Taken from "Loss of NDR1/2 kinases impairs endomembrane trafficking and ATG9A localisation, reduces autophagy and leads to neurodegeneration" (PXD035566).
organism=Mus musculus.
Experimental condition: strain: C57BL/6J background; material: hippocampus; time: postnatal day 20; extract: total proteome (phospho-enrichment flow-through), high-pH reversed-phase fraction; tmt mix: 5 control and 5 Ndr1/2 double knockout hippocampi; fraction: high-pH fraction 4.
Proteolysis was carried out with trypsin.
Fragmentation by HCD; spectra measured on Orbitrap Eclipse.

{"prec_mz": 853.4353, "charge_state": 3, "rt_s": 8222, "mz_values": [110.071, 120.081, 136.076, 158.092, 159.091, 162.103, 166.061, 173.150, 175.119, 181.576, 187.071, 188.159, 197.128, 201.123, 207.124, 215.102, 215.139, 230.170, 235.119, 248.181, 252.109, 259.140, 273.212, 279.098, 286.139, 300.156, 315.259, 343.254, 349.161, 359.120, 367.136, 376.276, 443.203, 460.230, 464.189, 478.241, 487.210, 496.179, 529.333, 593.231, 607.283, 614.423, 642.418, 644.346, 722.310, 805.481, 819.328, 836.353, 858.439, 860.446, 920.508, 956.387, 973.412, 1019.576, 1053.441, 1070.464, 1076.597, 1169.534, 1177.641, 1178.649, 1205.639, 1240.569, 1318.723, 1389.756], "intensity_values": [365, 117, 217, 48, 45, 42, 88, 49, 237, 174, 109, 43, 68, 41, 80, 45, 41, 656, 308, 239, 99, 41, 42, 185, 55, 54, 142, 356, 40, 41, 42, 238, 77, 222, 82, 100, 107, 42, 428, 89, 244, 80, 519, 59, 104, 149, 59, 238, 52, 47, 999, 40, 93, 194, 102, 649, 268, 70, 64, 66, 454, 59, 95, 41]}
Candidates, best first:
- [TMT6plex]-IWIYDVGELAVPHNDEW[Oxidation]TR - 75%
Fragment matches: {"175.119": "y1+ +R", "478.241": "y3+ +W[Oxidation]T", "607.283": "y4+ +E", "722.310": "y5+ +D", "836.353": "y6+ +N", "973.412": "y7+ +H", "487.210": "y7++", "1070.464": "y8+ +P", "1169.534": "y9+ +V", "1240.569": "y10+ +A", "343.254": "b1+ +[TMT6plex]-I", "529.333": "b2+ +W", "642.418": "b3+ +I", "805.481": "b4+ +Y", "920.508": "b5+ +D", "1019.576": "b6+ +V", "1076.597": "b7+ +G", "1205.639": "b8+ +E", "1318.723": "b9+ +L", "1389.756": "b10+ +A", "158.092": "y1-NH3+", "259.140": "y2-NH3+", "460.230": "y3-H2O+", "819.328": "y6-NH3+", "956.387": "y7-NH3+", "1053.441": "y8-NH3+", "315.259": "a1+", "614.423": "a3+", "1177.641": "a8+", "187.071": "int. GE", "197.128": "int. VP", "207.124": "int. PH-CO", "215.102": "int. DV", "235.119": "int. PH", "252.109": "int. HN", "279.098": "int. YD", "286.139": "int. VGE", "300.156": "int. GEL", "349.161": "int. PHN", "359.120": "int. NDE", "367.136": "int. HND", "464.189": "int. PHND", "496.179": "int. HNDE", "593.231": "int. PHNDE", "110.071": "H immonium", "136.076": "Y immonium", "159.091": "W immonium", "230.170": "intact tag", "1178.649": "a8+ isotope"}